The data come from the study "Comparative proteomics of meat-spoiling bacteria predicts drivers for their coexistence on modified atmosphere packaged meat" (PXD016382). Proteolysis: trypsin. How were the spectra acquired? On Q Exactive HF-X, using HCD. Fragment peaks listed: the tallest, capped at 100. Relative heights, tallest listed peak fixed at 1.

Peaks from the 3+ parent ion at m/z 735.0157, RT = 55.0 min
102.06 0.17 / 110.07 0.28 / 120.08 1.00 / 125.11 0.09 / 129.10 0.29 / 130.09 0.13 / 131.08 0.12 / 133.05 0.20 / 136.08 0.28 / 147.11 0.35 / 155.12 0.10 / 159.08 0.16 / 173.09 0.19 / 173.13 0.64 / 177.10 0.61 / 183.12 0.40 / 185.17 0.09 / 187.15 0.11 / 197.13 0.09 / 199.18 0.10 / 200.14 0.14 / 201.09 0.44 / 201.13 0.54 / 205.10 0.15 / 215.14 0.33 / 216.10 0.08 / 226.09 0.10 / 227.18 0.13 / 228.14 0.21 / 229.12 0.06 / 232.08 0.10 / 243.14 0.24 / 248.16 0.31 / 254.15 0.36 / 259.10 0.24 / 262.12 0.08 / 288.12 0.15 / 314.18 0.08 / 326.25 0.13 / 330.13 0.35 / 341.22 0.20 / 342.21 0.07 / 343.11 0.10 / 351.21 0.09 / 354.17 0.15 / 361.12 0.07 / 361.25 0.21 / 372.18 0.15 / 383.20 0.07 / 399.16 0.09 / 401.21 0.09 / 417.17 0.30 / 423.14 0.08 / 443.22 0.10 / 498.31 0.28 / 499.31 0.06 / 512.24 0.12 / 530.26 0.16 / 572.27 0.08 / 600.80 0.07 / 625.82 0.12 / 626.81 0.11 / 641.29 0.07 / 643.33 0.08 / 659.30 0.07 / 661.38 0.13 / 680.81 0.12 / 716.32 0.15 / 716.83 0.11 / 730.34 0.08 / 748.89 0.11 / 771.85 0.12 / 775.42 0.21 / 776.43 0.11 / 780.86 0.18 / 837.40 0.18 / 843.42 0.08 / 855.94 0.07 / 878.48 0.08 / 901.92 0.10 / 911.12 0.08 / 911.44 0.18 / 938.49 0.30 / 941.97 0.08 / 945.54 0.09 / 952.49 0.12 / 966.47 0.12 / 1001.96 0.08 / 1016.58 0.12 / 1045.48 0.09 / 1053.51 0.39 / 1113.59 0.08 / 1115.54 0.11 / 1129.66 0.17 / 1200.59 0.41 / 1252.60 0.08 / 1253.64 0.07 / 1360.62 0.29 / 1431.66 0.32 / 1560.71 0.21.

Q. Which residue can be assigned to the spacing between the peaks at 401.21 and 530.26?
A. Gap of 129.05 observed, consistent with residue mass 129.04 for glutamate (E).

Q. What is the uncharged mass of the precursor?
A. By the relation M = (m/z − 1.00728) × 3, M is 2202.025 Da.

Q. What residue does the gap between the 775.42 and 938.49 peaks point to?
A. It works out to 163.07, which fits tyrosine (Y) (residue mass 163.06).

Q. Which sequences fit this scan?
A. LSAEEIEAC[Carbamidomethyl]FDYNYHLTK
Confidence: 99%
Other candidates: n/a

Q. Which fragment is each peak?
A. 147.11: y1; 248.16: y2; 361.25: y3; 498.31: y4; 661.38: y5; 775.42: y6; 938.49: y7; 1053.51: y8; 1200.59: y9; 600.80: y9²⁺; 1360.62: y10; 680.81: y10²⁺; 1431.66: y11; 716.32: y11²⁺; 1560.71: y12; 780.86: y12²⁺; 837.40: y13²⁺; 901.92: y14²⁺; 1001.96: y16²⁺; 1045.48: y17²⁺; 201.13: b2; 401.21: b4; 530.26: b5; 643.33: b6; 843.42: b8; 129.10: y1-H2O; 130.09: y1-NH3; 771.85: y12-H2O²⁺; 183.12: b2-H2O; 254.15: b3-H2O; 383.20: b4-H2O; 512.24: b5-H2O; 173.13: a2; 131.08: int SA-CO; 159.08: int SA; 173.09: int AE-CO; 187.15: int LT-CO; 197.13: int LT-H2O; 201.09: int AE; 215.14: int LT; 232.08: int AC[Carbamidomethyl]; 243.14: int EI; 259.10: int EE; 288.12: int SAE; 314.18: int IEA; 330.13: int AEE; 343.11: int EAC[Carbamidomethyl]-H2O; 354.17: int EEI-H2O; 361.12: int EAC[Carbamidomethyl]; 372.18: int EEI; 417.17: int SAEE; 423.14: int C[Carbamidomethyl]FD; 443.22: int AEEI; 102.06: Imm-E; 110.07: Imm-H; 120.08: Imm-F; 133.05: Imm-C(cam); 136.08: Imm-Y

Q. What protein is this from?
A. Adenylosuccinate lyase (CNY62_09015, A0A1D2LXH2, Brochothrix thermosphacta), residues 403 to 420; the same sequence is also encoded elsewhere (other genes: 1).

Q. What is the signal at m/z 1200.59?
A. m/z 1200.59 is identified as y9, representing the last 9 residues (FDYNYHLTK), charge 1+.

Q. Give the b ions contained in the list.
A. b2, b4, b5, b6 and b8.

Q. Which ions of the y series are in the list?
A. y1, y2, y3, y4, y5, y6, y7, y8, y9, y10, y11, y12, y13, y14, y16 and y17.